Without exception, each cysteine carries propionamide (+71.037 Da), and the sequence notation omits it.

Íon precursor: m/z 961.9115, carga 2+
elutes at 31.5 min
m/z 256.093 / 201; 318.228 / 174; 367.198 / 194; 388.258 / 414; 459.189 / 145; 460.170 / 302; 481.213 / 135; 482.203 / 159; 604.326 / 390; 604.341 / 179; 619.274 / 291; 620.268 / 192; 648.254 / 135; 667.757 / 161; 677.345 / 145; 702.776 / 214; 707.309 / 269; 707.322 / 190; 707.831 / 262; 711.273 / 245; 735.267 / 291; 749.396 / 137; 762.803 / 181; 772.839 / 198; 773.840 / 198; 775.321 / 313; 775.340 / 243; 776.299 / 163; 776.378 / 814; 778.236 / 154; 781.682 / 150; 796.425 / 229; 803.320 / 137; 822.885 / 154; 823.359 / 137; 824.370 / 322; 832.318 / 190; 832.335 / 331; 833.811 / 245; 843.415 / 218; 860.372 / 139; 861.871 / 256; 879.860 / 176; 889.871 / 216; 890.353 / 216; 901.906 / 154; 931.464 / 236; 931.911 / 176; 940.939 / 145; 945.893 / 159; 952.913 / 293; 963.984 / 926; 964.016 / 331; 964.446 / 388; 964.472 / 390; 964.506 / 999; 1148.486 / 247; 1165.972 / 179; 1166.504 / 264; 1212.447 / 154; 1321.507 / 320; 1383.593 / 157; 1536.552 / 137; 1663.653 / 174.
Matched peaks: 388.26: y4+; 604.33: y6+ +TD; 776.38: y8+ +GD; 1148.49: y11+ +DQE; 707.32: y13++ +HQ; 772.84: y14++ +M; 823.36: y15++ +T; 775.32: b7+; 890.35: b8+ +D; 1663.65: b16+; 832.32: b16++; 879.86: b17-H2O++; 952.91: p-H2O++
Suggested sequence: GGYTMHQDQEGDTDAGLK
Reliability: high, 99%
Alternatives: nothing close
Modified residues: none | Precursor mass error: -1.4 ppm | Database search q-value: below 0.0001 | Protein match: Microtubule-associated protein tau (MAPT, P10636) | Location: 27-44 | Protein's organism: Homo sapiens | Precursor neutral mass: 1921.808 Da

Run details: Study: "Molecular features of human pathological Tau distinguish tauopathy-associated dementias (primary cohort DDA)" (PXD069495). In terms of species, the sample is from Homo sapiens. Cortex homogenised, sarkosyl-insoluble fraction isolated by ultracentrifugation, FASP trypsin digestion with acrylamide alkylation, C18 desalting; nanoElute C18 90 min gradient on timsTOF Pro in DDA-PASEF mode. Conditions of this sample: material: cerebral cortex; clinical group: chronic traumatic encephalopathy; extract: sarkosyl-insoluble fraction. Enzyme used for proteolysis: trypsin. Mass spectrometer used: timsTOF Pro.